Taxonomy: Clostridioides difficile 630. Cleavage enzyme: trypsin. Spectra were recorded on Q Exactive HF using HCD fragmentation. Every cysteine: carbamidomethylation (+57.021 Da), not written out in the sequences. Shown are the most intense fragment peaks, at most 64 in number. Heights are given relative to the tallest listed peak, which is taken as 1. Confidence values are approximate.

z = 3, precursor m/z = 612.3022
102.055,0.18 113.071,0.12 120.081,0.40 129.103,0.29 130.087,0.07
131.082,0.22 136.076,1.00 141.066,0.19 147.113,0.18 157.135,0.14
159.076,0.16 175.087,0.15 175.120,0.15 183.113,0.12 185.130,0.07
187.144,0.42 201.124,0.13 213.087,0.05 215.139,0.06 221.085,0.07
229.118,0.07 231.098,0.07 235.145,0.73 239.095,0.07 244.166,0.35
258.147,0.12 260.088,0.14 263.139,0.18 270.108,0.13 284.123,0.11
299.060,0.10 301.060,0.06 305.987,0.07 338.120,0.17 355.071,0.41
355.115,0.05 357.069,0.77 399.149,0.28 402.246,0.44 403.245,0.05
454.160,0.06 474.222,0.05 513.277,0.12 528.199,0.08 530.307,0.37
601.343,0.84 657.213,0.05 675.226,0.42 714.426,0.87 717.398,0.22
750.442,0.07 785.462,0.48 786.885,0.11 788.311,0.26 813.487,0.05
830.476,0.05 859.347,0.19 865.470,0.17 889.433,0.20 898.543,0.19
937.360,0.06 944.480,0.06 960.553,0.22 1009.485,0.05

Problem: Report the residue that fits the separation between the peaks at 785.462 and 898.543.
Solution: Spacing 113.081 -> leucine or isoleucine (L/I), residue mass 113.084.

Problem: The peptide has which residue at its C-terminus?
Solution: The residue is arginine (R).

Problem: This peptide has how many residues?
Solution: 17 residues.

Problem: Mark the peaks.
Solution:
- y1 +R, 175.120
- y4 +GGL, 402.246
- y5 +Q, 530.307
- y6 +A, 601.343
- y7 +L, 714.426
- y8 +A, 785.462
- y9 +I, 898.543
- y15++, 786.885
- b2 +VY, 263.139
- b8, 937.360
- y5-NH3, 513.277
- a2, 235.145
- internal IA-CO, 157.135
- internal IA, 185.130
- internal PGE, 284.123
- internal PGED, 399.149
- internal PGEDEM(ox), 675.226
- E immonium, 102.055
- Y immonium, 136.076

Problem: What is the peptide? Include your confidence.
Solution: VYPGEDEM(ox)IALAQGGLR (probable, 95%)

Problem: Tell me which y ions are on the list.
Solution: y1, y4, y5, y6, y7, y8, y9 and y15.